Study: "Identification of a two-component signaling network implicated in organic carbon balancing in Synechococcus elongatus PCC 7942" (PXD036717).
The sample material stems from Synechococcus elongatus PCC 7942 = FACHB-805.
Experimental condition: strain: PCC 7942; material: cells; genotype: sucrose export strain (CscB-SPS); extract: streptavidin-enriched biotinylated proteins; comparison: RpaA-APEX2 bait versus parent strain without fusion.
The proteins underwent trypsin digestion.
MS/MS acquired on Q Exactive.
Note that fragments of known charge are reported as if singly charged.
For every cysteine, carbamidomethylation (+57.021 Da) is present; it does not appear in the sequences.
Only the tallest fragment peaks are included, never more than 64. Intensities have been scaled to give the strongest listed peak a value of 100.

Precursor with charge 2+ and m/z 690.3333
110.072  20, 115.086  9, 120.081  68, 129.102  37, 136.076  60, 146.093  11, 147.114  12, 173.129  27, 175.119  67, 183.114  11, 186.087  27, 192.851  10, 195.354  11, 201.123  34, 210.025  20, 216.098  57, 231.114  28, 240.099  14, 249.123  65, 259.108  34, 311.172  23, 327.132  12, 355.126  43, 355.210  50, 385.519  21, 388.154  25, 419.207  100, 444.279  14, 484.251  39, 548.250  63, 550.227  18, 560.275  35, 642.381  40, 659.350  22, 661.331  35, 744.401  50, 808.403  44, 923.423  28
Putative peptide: ISQQDFIEPM[+15.9949]R (confident, 99%)
PTMs: oxidation on M10
Cleavages seen: 7 of 10
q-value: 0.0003
Neutral mass: 1378.652 Da
Stretches of unproven order: I1-S2, P9-M10
Marked peaks:
120.081 → immonium F
173.129 → a2
175.119 → y1
183.114 → b2-H2O
201.123 → b2
311.172 → b3-H2O
355.210 → y3-CH4SO
419.207 → y3
484.251 → y4-CH4SO
548.250 → y4
661.331 → y5
744.401 → y6-CH4SO
808.403 → y6
923.423 → y7